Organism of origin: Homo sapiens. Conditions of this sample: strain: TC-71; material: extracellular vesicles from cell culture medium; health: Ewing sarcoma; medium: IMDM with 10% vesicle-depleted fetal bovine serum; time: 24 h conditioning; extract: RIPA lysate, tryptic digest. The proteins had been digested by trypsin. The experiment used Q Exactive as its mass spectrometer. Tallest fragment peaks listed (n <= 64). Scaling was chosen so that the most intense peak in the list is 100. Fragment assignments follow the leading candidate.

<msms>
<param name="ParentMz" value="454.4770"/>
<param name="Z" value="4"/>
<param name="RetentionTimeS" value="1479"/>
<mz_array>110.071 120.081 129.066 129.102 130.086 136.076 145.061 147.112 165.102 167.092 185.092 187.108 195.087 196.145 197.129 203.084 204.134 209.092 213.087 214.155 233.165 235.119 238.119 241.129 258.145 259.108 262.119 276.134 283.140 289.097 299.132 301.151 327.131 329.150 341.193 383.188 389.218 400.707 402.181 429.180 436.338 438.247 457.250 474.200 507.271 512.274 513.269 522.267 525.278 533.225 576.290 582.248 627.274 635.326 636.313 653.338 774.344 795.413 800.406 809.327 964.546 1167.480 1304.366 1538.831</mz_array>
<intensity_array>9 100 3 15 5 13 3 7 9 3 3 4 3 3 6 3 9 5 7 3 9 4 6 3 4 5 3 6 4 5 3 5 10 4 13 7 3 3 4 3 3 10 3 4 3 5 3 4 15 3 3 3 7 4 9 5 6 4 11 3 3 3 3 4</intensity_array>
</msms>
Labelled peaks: 147.112 y1, 204.134 y2, 341.193 y3, 438.247 y4, 525.278 y5, 653.338 y6, 800.406 y7, 400.707 y7++, 457.250 y8++, 301.151 b2, 627.274 b5, 774.344 b6, 129.102 y1-H2O, 130.086 y1-NH3, 187.108 y2-NH3, 507.271 y5-H2O, 635.326 y6-H2O, 636.313 y6-NH3, 512.274 y9-H2O++, 283.140 b2-H2O, 145.061 a1, 167.092 int. HG-CO, 185.092 int. SP, 195.087 int. HG, 213.087 int. PD, 235.119 int. PH, 262.119 int. NF, 276.134 int. FQ, 327.131 int. PDN, 389.218 int. FQL, 474.200 int. PDNF, 110.071 immonium H, 120.081 immonium F
Putative peptide: (+57.02)-DKPDNFQLFQSPHGK (tentative); else DK(+57.02)PDNFQLFQSPHGK (doubtful); else D(+57.02)KPDNFQLFQSPHGK (doubtful)
Too few site-determining ions to place the modification firmly.
Measured neutral mass: 1813.879 Da